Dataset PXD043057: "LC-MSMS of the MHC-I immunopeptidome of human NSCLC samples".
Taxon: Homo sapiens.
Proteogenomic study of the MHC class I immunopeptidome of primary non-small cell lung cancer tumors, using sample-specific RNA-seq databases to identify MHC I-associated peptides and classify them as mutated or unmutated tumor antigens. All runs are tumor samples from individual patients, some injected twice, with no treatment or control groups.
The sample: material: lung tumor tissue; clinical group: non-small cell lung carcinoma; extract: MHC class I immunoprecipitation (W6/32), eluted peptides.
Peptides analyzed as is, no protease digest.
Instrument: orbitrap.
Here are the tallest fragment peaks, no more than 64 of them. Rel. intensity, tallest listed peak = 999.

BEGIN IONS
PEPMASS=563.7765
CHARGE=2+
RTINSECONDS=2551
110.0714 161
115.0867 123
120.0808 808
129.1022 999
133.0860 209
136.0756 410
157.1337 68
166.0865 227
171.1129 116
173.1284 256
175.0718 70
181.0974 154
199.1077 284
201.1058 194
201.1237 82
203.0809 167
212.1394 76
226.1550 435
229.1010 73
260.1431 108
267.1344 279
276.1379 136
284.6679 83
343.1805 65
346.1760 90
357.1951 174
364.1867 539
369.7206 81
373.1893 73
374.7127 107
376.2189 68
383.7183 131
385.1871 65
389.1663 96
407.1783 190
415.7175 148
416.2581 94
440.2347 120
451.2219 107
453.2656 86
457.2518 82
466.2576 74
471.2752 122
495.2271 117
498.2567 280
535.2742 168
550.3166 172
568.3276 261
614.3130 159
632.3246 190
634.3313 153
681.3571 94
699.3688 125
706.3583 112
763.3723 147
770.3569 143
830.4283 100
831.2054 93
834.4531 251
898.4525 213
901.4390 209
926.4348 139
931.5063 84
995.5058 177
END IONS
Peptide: MPKM[+15.9949]KMPTF
Assignment confidence: 0.98
Formula: C50H83N11O12S3
Error: -0.0 ppm
Matched intensity: 46%
Cleavages seen: 7 of 8
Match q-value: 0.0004
Protein: Neuroblast differentiation-associated protein AHNAK (AHNAK, Q09666)
Location: 628-636
Neutral mass: 1125.538 Da
Explained peaks: 120.0808 [imm F] | 166.0865 [y1] | 201.1058 [a2] | 229.1010 [b2] | 267.1344 [y2] | 346.1760 [y3-H2O] | 357.1951 [b3] | 364.1867 [y3] | 373.1893 [internal PKM[+15.9949]] | 407.1783 [internal M[+15.9949]KM] | 440.2347 [b4-CH4SO] | 466.2576 [y8-CH4SO++] | 495.2271 [y4] | 498.2567 [y8++] | 535.2742 [internal KM[+15.9949]KM] | 568.3276 [b5-CH4SO] | 614.3130 [b5-H2O] | 632.3246 [b5] | 699.3688 [b6-CH4SO] | 706.3583 [y6-CH4SO] | 763.3723 [b6] | 770.3569 [y6] | 834.4531 [y7-CH4SO] | 898.4525 [y7] | 931.5063 [y8-CH4SO] | 995.5058 [y8]